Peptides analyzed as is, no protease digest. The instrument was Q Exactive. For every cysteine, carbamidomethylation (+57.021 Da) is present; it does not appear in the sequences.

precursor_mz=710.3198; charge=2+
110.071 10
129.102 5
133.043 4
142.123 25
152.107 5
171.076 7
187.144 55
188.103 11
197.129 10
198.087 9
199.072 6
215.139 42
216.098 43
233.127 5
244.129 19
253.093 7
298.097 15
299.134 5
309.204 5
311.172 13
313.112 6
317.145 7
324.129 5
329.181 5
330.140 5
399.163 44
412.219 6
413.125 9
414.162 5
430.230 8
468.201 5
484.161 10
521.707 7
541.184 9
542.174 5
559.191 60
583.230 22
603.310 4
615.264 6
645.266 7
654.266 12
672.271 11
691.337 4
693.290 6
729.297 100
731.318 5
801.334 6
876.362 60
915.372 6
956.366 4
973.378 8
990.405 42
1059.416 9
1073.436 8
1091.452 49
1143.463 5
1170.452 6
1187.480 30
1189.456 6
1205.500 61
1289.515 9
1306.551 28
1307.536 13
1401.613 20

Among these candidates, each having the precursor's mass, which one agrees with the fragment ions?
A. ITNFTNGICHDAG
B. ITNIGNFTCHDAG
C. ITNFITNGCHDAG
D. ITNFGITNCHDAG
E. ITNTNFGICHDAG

Choice E (ITNTNFGICHDAG). Matched b and y ions: 10 for A, 7 for B, 7 for C, 7 for D and 13 for E.

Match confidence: very strong
Fragment ions: 110.071 [imm(H)]; 133.043 [imm(C(cam))]; 187.144 [a_2]; 188.103 [int(TN-28)]; 197.129 [b_2-18]; 198.087 [int(TN-18)]; 215.139 [b_2]; 216.098 [int(TN)]; 253.093 [int(HD)]; 298.097 [int(CH)]; 299.134 [int(TNT-18)]; 311.172 [b_3-18]; 317.145 [int(TNT)]; 324.129 [int(HDA)]; 329.181 [b_3]; 330.140 [int(NTN)]; 399.163 [y_4]; 412.219 [b_4-18]; 413.125 [int(CHD)]; 430.230 [b_4]; 468.201 [int(GICH)]; 484.161 [int(CHDA)]; 541.184 [y_5-18]; 559.191 [y_5]; 645.266 [y_12-17^2+]; 654.266 [y_6-18]; 672.271 [y_6]; 691.337 [b_6]; 729.297 [y_7]; 876.362 [y_8]; 973.378 [y_9-17]; 990.405 [y_9]; 1073.436 [y_10-18]; 1091.452 [y_10]; 1187.480 [y_11-18]; 1205.500 [y_11]; 1289.515 [y_12-17]; 1306.551 [y_12]